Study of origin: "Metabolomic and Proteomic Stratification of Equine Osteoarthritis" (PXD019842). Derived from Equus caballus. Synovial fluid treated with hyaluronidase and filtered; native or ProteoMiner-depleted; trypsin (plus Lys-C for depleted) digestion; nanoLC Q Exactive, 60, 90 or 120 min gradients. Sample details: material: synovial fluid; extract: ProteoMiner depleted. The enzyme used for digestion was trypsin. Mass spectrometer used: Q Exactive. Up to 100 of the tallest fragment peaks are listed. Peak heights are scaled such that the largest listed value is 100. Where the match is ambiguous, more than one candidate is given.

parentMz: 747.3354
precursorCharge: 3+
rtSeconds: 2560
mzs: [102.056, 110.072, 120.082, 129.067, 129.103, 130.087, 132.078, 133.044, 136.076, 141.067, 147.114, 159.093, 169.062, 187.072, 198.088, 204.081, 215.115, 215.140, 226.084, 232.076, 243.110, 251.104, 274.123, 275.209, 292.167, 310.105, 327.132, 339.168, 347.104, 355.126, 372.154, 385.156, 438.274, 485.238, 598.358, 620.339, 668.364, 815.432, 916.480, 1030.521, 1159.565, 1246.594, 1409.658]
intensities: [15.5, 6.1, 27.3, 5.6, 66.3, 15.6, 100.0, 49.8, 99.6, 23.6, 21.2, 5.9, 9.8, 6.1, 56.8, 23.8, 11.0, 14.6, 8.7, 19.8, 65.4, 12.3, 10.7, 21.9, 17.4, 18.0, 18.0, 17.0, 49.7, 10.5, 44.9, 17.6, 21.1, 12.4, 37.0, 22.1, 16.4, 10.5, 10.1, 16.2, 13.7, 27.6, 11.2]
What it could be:
#1 [Carbamidomethyl]-GQELC[Carbamidomethyl]ADYSENTFTEYKK	more likely than not
Peak labels:
| m/z | ion |
|---|---|
| 147.114 | y1 |
| 275.209 | y2 |
| 438.274 | y3 |
| 668.364 | y5 |
| 815.432 | y6 |
| 916.480 | y7 |
| 1030.521 | y8 |
| 1159.565 | y9 |
| 1246.594 | y10 |
| 1409.658 | y11 |
| 243.110 | b2 |
| 372.154 | b3 |
| 485.238 | b4 |
| 129.103 | y1-H2O |
| 130.087 | y1-NH3 |
| 226.084 | b2-NH3 |
| 355.126 | b3-NH3 |
| 215.115 | a2 |
| 187.072 | int(AD) |
| 204.081 | int(C[Carbamidomethyl]A-CO) |
| 232.076 | int(C[Carbamidomethyl]A) |
| 251.104 | int(YS) |
| 274.123 | int(LC[Carbamidomethyl]) |
| 292.167 | int(YK) |
| 347.104 | int(C[Carbamidomethyl]AD) |
| 102.056 | immonium E |
| 120.082 | immonium F |
| 133.044 | immonium C(cam) |
| 136.076 | immonium Y |